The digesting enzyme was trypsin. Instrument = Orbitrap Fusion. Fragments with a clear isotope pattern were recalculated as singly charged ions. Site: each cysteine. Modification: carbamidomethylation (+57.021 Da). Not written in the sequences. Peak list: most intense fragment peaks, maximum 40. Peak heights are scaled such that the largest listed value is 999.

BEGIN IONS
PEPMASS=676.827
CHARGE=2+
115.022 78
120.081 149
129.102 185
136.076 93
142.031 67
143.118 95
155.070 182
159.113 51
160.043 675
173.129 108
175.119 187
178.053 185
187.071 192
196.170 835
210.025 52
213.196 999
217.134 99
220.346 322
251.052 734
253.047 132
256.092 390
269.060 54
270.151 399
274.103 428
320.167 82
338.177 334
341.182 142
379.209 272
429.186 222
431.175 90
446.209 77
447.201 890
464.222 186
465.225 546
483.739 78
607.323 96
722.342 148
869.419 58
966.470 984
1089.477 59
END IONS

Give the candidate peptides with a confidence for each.
ADSLPFDLDGFR
Confidence: 0.99
Other contenders: none

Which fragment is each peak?
175.119 y1 | 379.209 y3 | 607.323 y5 | 722.342 y6 | 869.419 y7 | 966.470 y8 | 483.739 y8 2+ | 187.071 b2 | 274.103 b3 | 256.092 b3-H2O | 120.081 imm(F)